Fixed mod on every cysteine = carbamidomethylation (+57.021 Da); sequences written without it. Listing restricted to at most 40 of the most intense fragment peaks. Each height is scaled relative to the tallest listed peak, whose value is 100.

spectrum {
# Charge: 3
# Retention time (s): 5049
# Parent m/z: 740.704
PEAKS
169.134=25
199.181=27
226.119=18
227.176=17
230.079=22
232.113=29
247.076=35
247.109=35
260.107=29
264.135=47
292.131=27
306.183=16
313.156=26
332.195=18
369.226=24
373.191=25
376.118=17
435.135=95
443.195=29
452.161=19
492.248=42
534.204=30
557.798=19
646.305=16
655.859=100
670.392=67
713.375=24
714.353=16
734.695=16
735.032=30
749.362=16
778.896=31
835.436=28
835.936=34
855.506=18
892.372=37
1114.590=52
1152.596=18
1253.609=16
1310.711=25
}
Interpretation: QYCVIMDPVGSDGKPQLGQK
Confidence: 0.99
Alternative assignments: n/a
Mods: only the fixed ones
Theoretical neutral mass: 2219.0715 Da
Share of listed intensity explained: 74%
From protein: Major vault protein (NEMVEDRAFT_v1g190506, A7SJL4)
Organism: Nematostella vectensis
Order not shown by the fragments: Q1-Y2, P8-V9, G10-D12, G13-K14, P15-L17, G18-K20
Assignments: internal PQ 226.119 | internal CV-CO 232.113 | internal MD 247.076 | internal CV 260.107 | a2 264.135 | b2 292.131 | y3 332.195 | internal CVI 373.191 | b3-NH3 435.135 | internal MDPV 443.195 | b3 452.161 | b4-NH3 534.204 | y11²⁺ 557.798 | b5-H2O 646.305 | y13²⁺ 655.859 | y6 670.392 | y14²⁺ 713.375 | prec-H2O³⁺ 734.695 | prec-NH3³⁺ 735.032 | y15²⁺ 778.896 | y16²⁺ 835.436 | y16²⁺ 13C 835.936 | y8 855.506 | b7-H2O 892.372 | y11 1114.590 | y13 1310.711

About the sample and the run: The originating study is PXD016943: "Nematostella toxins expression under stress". In terms of species, the sample is from Nematostella vectensis. Sample conditions: material: whole polyps (3 females pooled); strain: North Carolina population; treatment: control (20 °C, normal conditions). The digesting enzyme was trypsin. How were the spectra acquired? On Q Exactive, using HCD.